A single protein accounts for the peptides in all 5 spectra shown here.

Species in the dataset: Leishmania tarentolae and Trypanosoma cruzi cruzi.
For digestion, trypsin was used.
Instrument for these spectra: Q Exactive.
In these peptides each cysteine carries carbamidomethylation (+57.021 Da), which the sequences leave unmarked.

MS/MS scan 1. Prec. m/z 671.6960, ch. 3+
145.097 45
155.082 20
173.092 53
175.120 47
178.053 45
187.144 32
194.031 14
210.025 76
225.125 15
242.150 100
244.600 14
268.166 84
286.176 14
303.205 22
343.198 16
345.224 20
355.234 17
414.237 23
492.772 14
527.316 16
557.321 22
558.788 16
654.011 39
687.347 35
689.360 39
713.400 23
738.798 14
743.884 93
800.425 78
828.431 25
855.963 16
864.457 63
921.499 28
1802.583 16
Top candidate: ATLQLLQEVRGDGSAEAVR
Match confidence: confident, 99%
What each peak is: 145.10 a2 | 155.08 b2-18 | 173.09 b2 | 175.12 y1 | 242.15 internal LQ | 268.17 b3-18 | 286.18 b3 | 343.20 internal TLQ | 345.22 y3 | 355.23 internal LQL | 414.24 b4 | 527.32 b5 | 558.79 y11^2 | 687.35 y13^2 | 689.36 y7 | 743.88 y14^2 | 800.43 y15^2 | 864.46 y16^2

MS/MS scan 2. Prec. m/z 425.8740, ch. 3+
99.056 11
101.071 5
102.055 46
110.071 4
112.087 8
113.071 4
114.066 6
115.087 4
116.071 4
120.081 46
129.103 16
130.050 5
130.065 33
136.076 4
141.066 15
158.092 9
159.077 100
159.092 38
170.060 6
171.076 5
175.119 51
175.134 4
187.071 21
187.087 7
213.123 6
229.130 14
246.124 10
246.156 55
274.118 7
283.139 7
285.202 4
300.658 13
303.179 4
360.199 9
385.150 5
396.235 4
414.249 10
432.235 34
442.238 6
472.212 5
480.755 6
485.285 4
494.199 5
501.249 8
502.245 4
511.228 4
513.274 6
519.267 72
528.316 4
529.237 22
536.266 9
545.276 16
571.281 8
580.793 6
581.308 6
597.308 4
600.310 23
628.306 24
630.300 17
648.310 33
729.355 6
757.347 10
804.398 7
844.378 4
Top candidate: DAERGVESWAR
Match confidence: confident, 99%
What each peak is: 102.06 imm E | 112.09 imm R-17 | 158.09 y1-17 | 159.08 a2 | 159.09 imm W | 175.12 y1 | 187.07 b2 | 229.13 y2-17 | 246.12 internal SW-28 | 246.16 y2 | 274.12 internal SW | 432.24 y3 | 442.24 internal ERGV | 472.21 b4 | 480.76 y8^2 | 502.25 y4-17 | 511.23 b5-18 | 519.27 y4 | 529.24 b5 | 536.27 y9-18^2 | 545.28 y9^2 | 580.79 y10^2 | 600.31 a6 | 628.31 b6 | 630.30 y5-18 | 648.31 y5 | 729.36 a7 | 757.35 b7 | 804.40 y7 | 844.38 b8

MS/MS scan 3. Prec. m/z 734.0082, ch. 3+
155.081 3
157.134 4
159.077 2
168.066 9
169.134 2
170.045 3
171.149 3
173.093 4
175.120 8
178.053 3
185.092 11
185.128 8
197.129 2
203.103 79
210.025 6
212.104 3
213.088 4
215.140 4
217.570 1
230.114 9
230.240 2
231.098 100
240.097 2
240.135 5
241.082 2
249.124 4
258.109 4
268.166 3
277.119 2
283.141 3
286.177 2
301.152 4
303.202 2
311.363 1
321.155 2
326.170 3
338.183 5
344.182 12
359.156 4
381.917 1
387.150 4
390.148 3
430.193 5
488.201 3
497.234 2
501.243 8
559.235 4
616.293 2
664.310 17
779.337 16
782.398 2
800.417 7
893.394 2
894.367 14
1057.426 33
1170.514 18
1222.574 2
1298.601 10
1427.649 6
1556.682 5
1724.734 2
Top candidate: TEIATQEEKIYDDYYYR
Match confidence: confident, 99%
What each peak is: 155.08 internal AT-18 | 157.13 internal IA-28 | 173.09 internal AT | 175.12 y1 | 185.13 internal IA | 203.10 a2 | 212.10 internal TQ-18 | 213.09 b2-18 | 230.11 internal TQ | 231.10 b2 | 240.10 internal QE-18 | 258.11 internal QE | 268.17 internal IAT-18 | 283.14 internal ATQ-18 | 286.18 internal IAT | 301.15 internal ATQ | 321.16 y2-17 | 326.17 b3-18 | 338.18 y2 | 344.18 b3 | 359.16 internal TQE | 387.15 internal QEE | 430.19 internal ATQE | 488.20 internal TQEE | 501.24 y3 | 664.31 y4 | 779.34 y5 | 893.39 y13^2 | 894.37 y6 | 1057.43 y7 | 1170.51 y8 | 1298.60 y9 | 1427.65 y10 | 1556.68 y11

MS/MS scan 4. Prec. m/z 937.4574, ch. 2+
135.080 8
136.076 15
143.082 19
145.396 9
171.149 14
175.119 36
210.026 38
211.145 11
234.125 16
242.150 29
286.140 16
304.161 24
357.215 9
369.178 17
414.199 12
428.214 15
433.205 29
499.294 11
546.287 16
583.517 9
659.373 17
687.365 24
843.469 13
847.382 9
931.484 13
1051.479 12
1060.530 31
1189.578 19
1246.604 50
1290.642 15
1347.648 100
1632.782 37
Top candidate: AAVDGITGEESNALLEER
Match confidence: confident, 99%
What each peak is: 143.08 b2 | 175.12 y1 | 242.15 b3 | 286.14 internal AVD | 304.16 y2 | 414.20 b5 | 433.21 y3 | 546.29 y4 | 659.37 y5 | 931.48 y8 | 1060.53 y9 | 1189.58 y10 | 1246.60 y11 | 1347.65 y12 | 1632.78 y15

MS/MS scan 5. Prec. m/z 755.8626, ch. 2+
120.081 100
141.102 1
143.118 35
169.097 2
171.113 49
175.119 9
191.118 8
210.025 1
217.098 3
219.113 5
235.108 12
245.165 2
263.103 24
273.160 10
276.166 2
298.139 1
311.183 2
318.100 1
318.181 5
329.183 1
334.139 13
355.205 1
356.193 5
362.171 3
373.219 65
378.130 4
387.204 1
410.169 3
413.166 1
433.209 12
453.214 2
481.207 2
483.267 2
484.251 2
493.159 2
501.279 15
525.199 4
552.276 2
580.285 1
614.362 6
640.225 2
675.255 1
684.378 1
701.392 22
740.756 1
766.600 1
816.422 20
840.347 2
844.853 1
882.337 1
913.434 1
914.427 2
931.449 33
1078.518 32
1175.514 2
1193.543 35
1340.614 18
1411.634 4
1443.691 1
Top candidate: VAFDFDDSLQPTR
Match confidence: confident, 99%
What each peak is: 120.08 imm F | 143.12 a2 | 171.11 b2 | 175.12 y1 | 191.12 internal AF-28 | 219.11 internal AF | 235.11 internal FD-28 | 263.10 internal FD | 276.17 y2 | 318.18 b3 | 329.18 internal SLQ | 334.14 internal AFD | 355.21 y3-18 | 356.19 y3-17 | 373.22 y3 | 378.13 internal DFD | 410.17 internal FDF | 433.21 b4 | 481.21 internal AFDF | 483.27 y4-18 | 484.25 y4-17 | 493.16 internal DFDD | 501.28 y4 | 525.20 internal FDFD | 614.36 y5 | 701.39 y6 | 816.42 y7 | 913.43 y8-18 | 914.43 y8-17 | 931.45 y8 | 1078.52 y9 | 1193.54 y10 | 1340.61 y11

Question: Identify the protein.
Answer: Enoyl-CoA hydratase/isomerase domain-containing protein (LtaPh_3633800, A0A640KUU3, Leishmania tarentolae).

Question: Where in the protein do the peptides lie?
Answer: VAFDFDDSLQPTR (110-122), ATLQLLQEVRGDGSAEAVR (794-812), AAVDGITGEESNALLEER (1032-1049), DAERGVESWAR (1056-1066), TEIATQEEKIYDDYYYR (1081-1097).

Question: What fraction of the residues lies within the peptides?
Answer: 78/1170 residues (7%).